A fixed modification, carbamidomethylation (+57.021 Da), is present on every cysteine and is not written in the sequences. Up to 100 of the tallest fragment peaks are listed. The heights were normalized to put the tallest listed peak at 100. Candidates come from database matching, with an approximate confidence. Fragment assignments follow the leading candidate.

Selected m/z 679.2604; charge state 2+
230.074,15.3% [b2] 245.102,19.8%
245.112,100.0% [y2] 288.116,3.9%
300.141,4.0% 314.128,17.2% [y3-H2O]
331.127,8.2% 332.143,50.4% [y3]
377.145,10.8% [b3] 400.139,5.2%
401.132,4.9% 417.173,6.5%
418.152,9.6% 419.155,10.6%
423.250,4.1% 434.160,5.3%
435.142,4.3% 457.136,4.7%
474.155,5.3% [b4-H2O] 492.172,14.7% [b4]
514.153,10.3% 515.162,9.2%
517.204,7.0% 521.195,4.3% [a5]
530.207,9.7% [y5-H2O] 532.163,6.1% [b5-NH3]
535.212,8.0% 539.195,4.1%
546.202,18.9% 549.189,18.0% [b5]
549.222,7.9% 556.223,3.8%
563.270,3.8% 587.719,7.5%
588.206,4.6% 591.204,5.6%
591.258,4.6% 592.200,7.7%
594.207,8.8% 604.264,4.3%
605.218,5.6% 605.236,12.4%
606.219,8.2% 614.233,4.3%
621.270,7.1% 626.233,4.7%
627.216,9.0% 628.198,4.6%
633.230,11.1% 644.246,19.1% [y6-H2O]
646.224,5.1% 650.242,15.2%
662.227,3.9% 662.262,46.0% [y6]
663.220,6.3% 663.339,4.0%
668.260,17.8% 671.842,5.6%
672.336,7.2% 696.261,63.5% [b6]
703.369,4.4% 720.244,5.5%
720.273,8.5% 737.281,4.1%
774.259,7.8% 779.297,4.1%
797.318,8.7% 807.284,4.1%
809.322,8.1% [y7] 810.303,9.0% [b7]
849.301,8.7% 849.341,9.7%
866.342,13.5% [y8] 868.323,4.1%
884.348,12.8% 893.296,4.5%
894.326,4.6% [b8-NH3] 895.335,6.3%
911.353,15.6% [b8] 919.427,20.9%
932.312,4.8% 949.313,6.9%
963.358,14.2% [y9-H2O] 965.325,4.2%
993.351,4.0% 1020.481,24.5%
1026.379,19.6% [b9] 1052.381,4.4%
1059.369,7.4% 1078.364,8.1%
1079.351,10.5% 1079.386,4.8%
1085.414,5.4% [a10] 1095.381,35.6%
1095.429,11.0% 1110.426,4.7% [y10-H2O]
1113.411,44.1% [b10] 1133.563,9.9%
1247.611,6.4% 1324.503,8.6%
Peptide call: NDFDGFNTDSPE
Posterior probability: 0.99
Modifications: none
Molecular formula: C57H76N14O25
Matched intensity: 46%
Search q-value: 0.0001
Taxon: Caulobacter vibrioides
Neutral mass: 1356.506 Da

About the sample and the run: Derived from Caulobacter vibrioides NA1000. Sample conditions: strain: NA1000; medium: PYE. The peptides result from digestion with trypsin. Note that the instrument was timsTOF Pro.